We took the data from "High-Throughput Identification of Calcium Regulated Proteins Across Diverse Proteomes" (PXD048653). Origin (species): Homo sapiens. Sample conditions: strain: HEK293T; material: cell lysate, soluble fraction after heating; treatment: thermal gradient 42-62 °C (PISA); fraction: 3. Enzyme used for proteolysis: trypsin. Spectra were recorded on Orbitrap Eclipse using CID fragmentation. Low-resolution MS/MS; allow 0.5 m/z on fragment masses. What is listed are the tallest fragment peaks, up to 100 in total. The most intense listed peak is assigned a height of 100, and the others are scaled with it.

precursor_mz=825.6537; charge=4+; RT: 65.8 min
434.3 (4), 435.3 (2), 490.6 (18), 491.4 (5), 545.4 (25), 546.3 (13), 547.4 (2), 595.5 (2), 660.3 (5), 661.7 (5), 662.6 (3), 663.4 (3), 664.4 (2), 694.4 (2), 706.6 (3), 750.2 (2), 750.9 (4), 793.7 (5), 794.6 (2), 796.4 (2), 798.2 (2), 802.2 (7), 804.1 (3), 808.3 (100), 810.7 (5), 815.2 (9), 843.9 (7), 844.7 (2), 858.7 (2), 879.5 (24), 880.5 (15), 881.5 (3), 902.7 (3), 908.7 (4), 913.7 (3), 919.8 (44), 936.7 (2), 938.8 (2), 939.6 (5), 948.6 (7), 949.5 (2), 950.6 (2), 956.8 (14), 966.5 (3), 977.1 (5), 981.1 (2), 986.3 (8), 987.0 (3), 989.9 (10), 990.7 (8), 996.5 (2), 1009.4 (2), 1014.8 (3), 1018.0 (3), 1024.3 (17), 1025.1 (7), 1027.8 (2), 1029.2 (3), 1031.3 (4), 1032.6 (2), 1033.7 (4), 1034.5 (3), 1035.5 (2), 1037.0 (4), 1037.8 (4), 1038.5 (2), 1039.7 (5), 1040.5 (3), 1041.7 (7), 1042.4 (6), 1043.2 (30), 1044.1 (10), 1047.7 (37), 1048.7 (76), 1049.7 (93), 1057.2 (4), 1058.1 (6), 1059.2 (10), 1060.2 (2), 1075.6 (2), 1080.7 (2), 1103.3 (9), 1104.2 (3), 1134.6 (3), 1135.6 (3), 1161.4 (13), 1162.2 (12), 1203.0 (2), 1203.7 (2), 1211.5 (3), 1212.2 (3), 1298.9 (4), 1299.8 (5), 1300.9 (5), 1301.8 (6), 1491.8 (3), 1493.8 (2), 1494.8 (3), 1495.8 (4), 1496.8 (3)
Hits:
  [TMTpro]-ETQTDSISRYETSSTSAGDRYDSLLGR, 99%
Molecular formula: C130[13C]7H220N38[15N]2O54 | Error: -0.5 ppm | Explained intensity: 14% | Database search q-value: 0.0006 | Taxon: Homo sapiens | Precursor neutral mass: 3298.586 Da
Peaks accounted for:
b1 434.3
y8++ 490.6
y5 545.4
b5 879.5
b5 13C 880.5
b6 966.5
y18++ 989.9
b18++ 1103.3
b19++ 1161.4